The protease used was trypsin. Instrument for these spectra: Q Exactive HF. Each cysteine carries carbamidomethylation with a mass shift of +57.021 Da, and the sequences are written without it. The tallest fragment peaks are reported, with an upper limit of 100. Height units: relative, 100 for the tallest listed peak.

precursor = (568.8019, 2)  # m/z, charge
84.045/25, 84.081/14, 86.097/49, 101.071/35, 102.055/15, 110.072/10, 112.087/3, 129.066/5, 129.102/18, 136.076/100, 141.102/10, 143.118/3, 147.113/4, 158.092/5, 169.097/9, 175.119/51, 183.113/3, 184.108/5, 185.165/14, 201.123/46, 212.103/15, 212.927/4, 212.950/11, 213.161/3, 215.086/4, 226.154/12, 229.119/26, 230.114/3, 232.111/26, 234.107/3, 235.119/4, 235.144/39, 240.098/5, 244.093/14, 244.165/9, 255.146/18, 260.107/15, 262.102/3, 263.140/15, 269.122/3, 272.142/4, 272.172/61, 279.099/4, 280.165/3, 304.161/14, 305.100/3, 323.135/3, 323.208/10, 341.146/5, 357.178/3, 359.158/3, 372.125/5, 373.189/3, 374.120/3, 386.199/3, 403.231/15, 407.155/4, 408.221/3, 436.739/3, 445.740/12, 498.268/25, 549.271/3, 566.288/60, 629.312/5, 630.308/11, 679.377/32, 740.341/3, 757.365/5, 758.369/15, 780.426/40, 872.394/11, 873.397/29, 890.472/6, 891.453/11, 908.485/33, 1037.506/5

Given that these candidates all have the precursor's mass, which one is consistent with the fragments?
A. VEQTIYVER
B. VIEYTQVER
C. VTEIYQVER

A; VEQTIYVER.

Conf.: 99%
Explained peaks:
mz,ion
175.12,y1
304.16,y2
403.23,y3
566.29,y4
679.38,y5
780.43,y6
908.49,y7
229.12,b2
357.18,b3
158.09,y1-NH3
549.27,y4-NH3
890.47,y7-H2O
891.45,y7-NH3
445.74,y7-H2O 2+
201.12,a2
212.10,int. QT-H2O
230.11,int. QT
235.14,int. YV-CO
263.14,int. YV
341.15,int. EQT-H2O
359.16,int. EQT
84.05,imm E-H2O
86.10,imm L/I
101.07,imm Q
102.06,imm E
112.09,imm R-NH3
136.08,imm Y